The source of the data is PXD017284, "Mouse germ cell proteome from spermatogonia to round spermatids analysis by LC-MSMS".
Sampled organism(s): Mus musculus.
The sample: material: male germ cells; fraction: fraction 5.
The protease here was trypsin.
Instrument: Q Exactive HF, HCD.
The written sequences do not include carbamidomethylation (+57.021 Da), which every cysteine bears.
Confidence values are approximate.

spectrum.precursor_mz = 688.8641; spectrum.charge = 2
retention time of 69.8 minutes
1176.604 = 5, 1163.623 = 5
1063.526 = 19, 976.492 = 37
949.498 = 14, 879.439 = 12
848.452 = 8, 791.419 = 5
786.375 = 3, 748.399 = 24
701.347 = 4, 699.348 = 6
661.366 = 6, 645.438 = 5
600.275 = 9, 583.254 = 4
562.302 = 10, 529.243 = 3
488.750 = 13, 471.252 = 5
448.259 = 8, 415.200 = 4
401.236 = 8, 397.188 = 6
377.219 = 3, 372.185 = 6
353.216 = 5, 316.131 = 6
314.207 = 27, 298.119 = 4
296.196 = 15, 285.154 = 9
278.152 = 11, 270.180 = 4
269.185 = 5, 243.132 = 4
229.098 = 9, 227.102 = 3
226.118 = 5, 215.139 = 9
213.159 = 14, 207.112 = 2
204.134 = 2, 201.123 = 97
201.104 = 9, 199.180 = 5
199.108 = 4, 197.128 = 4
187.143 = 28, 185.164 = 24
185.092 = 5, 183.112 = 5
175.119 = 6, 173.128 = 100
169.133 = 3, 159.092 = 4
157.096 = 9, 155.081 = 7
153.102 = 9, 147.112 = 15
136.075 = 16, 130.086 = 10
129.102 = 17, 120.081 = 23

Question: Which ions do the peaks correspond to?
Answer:
ion	m/z
y1-18	129.102
y1-17	130.086
y1	147.112
SP-28 internal	157.096
a2	173.128
b2-18	183.112
SP internal	185.092
PM-28 internal	201.104
b2	201.123
PM internal	229.098
y2	278.152
VNA internal	285.154
b3-18	296.196
SPM-18 internal	298.119
b3	314.207
SPM internal	316.131
SVNA internal	372.185
y3	377.219
b4	401.236
PMSV internal	415.200
y4	448.259
y9^2	488.750
PMSVN internal	529.243
y5	562.302
PMSVNA internal	600.275
y6	661.366
y7	748.399
y8	879.439
y9	976.492
y10	1063.526
y11	1176.604

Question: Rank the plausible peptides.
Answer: SLLSPMSVNAVMK
Confidence in the match: confident, 99%
Alternative assignments: -

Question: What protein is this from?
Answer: T-complex protein 1 subunit delta (Cct4, P80315), residues 181 to 193.